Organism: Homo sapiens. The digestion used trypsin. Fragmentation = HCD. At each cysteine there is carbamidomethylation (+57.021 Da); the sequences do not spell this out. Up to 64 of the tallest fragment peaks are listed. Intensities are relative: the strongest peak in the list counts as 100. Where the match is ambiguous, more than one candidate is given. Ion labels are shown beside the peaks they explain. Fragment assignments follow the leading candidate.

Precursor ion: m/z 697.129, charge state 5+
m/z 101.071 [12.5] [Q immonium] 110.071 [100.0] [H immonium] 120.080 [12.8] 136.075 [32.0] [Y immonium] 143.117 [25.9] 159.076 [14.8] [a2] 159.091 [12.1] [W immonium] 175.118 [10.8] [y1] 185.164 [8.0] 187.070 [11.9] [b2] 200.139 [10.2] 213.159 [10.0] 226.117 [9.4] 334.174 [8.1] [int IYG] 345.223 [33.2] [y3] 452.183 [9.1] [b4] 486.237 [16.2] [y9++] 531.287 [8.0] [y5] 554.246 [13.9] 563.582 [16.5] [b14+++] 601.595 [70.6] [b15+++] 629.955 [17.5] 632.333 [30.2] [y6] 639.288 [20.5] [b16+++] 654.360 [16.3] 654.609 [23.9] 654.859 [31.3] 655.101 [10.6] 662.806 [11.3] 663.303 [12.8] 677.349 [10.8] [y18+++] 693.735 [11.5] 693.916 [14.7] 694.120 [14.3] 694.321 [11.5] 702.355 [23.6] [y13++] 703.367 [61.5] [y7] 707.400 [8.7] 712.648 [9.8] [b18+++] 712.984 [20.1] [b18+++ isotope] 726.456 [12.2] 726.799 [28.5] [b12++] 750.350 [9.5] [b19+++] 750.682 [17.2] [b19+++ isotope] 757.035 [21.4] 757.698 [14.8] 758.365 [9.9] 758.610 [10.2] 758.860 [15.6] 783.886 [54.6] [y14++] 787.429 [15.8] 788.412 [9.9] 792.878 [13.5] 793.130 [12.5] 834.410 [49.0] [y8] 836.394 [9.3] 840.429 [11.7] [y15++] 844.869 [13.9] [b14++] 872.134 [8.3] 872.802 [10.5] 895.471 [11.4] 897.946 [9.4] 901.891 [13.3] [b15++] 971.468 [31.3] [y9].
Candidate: DAQHYGGWEHRDVHNIYGLYVHMATADGLR
Certainty: 0.99
Molecular formula: C154H221N47O45S
Calculated mass: 3480.6170 Da
Species: Homo sapiens
Observed mass: 3480.609 Da